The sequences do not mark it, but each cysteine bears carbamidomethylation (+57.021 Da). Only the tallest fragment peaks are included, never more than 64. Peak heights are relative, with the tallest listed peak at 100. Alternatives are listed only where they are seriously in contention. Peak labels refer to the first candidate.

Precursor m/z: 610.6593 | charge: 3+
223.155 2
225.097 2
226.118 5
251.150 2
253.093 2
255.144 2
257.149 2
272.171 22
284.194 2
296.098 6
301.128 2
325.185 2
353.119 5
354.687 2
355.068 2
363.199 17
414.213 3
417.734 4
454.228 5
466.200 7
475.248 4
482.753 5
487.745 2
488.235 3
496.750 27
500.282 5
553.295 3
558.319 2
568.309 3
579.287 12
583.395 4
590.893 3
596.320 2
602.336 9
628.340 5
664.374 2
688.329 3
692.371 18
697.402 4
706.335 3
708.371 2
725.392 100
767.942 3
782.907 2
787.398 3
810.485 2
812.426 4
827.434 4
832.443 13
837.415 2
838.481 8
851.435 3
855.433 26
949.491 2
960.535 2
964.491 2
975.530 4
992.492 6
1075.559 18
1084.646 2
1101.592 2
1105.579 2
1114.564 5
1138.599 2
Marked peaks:
- y2 +PR, 272.171
- y4 +VE, 500.282
- y5 +Q, 628.340
- y6 +P, 725.392
- y6²⁺, 363.199
- y7 +I, 838.481
- y8 +H, 975.530
- y9 +Y, 1138.599
- y13²⁺, 767.942
- b2 +(carb)-DH, 296.098
- b3 +G, 353.119
- b4 +L, 466.200
- b5 +L, 579.287
- b6 +I, 692.371
- b7 +Y, 855.433
- b8 +H, 992.492
- b8²⁺, 496.750
- b9 +I, 1105.579
- b9²⁺, 553.295
- y2-NH3, 255.144
- y6-NH3, 708.371
- y6-NH3²⁺, 354.687
- b7-H2O, 837.415
- b8-H2O²⁺, 487.745
- a6, 664.374
- a7, 827.434
- internal HI-CO, 223.155
- internal PQ, 226.118
- internal HI, 251.150
- internal GLL, 284.194
- internal YH, 301.128
- internal PQV, 325.185
- internal IYH, 414.213
- internal PQVE, 454.228
Peptide: (carb)-DHGLLIYHIPQVEPR (0.99)
PTMs: carbamylation on the N-terminus
Calculated monoisotopic mass: 1828.9584 Da
Error: -1.3 ppm
Cleavages seen: 11 of 14
Neutral mass: 1828.956 Da
Order taken from the database: D1-H2, V12-E13, P14-R15

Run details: The sample originates from Homo sapiens. Sample details: strain: BT-474; material: cultured breast cancer cells; extract: full proteome, hydrophilic strong anion exchange fractionation; fraction: 13. Digestion: trypsin. Fragmentation | HCD.